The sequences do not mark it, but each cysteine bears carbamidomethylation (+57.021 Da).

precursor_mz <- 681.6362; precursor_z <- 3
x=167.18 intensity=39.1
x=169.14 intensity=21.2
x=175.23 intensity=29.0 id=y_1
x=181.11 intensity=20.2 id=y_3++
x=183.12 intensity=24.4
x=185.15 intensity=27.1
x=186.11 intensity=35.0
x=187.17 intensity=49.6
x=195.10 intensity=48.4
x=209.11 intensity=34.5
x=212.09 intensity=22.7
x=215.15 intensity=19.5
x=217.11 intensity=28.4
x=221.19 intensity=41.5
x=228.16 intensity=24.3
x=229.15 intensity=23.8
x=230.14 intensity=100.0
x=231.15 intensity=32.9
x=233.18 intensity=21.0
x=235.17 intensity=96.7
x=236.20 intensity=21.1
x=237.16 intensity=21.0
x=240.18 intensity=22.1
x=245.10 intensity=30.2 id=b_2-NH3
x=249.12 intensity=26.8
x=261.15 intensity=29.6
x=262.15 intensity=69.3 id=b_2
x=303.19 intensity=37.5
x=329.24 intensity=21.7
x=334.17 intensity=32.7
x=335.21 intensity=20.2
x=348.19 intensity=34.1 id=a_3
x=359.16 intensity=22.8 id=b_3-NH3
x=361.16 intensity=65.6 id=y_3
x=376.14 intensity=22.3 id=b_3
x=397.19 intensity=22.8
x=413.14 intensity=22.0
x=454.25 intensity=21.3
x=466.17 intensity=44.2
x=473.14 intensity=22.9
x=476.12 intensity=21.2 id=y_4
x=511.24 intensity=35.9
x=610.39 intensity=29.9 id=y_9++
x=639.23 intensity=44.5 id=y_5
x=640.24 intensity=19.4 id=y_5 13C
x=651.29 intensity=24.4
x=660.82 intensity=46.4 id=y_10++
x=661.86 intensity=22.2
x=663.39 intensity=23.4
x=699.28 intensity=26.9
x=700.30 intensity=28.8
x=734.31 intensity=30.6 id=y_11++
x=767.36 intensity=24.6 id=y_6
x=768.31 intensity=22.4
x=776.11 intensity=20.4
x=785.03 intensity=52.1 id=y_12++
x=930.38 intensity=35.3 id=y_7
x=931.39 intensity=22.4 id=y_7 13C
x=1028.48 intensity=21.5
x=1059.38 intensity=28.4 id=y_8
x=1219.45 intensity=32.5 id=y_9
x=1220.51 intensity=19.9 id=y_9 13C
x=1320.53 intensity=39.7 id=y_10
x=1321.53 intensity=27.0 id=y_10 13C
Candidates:
1) FNNVTFTCEYKYDGER | very high, 99%
Mods: only the fixed ones; Theoretical neutral mass: 2041.8840 Da; Precursor error: +1.4 ppm

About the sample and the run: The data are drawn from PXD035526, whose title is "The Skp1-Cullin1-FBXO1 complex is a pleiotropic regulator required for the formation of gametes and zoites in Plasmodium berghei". Taxonomy: Plasmodium berghei anka. Sample conditions: strain: ANKA; extract: anti-HA co-immunoprecipitation. Fragment masses are of low resolution, good to about 0.5 m/z.